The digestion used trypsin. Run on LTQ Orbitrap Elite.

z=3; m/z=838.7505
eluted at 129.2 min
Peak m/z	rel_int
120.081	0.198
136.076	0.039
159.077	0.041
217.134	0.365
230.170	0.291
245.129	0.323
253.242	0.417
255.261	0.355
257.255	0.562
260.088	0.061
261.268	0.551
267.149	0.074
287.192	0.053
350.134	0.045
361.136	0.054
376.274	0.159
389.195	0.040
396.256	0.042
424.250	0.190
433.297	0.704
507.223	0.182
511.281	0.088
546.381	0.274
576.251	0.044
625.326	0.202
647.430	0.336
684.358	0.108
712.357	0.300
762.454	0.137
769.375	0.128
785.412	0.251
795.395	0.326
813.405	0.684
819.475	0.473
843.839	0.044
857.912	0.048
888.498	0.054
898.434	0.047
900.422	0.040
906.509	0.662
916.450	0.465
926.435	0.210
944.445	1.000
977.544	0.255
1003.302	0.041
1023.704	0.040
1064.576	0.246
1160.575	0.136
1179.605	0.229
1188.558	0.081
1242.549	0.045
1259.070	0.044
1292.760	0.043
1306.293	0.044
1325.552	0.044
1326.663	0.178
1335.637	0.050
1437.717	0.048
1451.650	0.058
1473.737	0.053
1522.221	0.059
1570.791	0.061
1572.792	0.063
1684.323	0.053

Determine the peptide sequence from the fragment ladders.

The precursor's neutral mass is 2513.230 Da, given m/z 838.7505 and charge 3+.

y ladder (C-terminus first), start = water + proton (19.018):
y1 376.274: +357.256 = K(+229.16)
y2 433.297: +57.023 = G
y3 546.381: +113.084 = L/I
y4 647.430: +101.049 = T
y5 762.454: +115.024 = D
y6 819.475: +57.021 = G
y7 906.509: +87.034 = S
y8 977.544: +71.035 = A
y9 1064.576: +87.032 = S
y10 1179.605: +115.029 = D
y11 1326.663: +147.058 = F
y12 1473.737: +147.074 = F
y13 1570.791: +97.054 = P
Last y ion to whole peptide (MH+): 943.45 = a gap of unknown composition

b ladder, read from the N-terminal end, beginning with a proton (1.007):
b1 287.192: +286.185 = G with the terminal +229.16
b2 424.250: +137.058 = H
b3 511.281: +87.031 = S
b4 625.326: +114.045 = N
b5 712.357: +87.031 = S
b6 813.405: +101.048 = T
b7 944.445: +131.040 = M
b9 1188.558: +244.113 = a gap consistent with F + P, or L/I + M
b10 1335.637: +147.079 = F

The peptide comes out as [+229.1629]-GHSNSTMPFFDSASGDTLGK[+229.1629], calculated mass 2513.226 Da. The steps do not tell L from I, so the letters chosen there are not shown by the ladders.

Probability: 99%
Explained peaks: y1 (376.274); y2 (433.297); y3 (546.381); y4 (647.430); y5 (762.454); y6 (819.475); y7 (906.509); y8 (977.544); y9 (1064.576); y10 (1179.605); y11 (1326.663); y12 (1473.737); y13 (1570.791); b1 (287.192); b2 (424.250); b3 (511.281); b4 (625.326); b5 (712.357); b6 (813.405); b7 (944.445); b9 (1188.558); b10 (1335.637); y7-H2O (888.498); b6-H2O (795.395); b7-H2O (926.435); a2 (396.256); a5 (684.358); a6 (785.412); a7 (916.450); a9 (1160.575); internal SA (159.077); internal PF-CO (217.134); internal PF (245.129); internal SGD (260.088); internal FDS (350.134); internal DSAS (361.136); internal PFFD (507.223); immonium F (120.081); intact tag (230.170)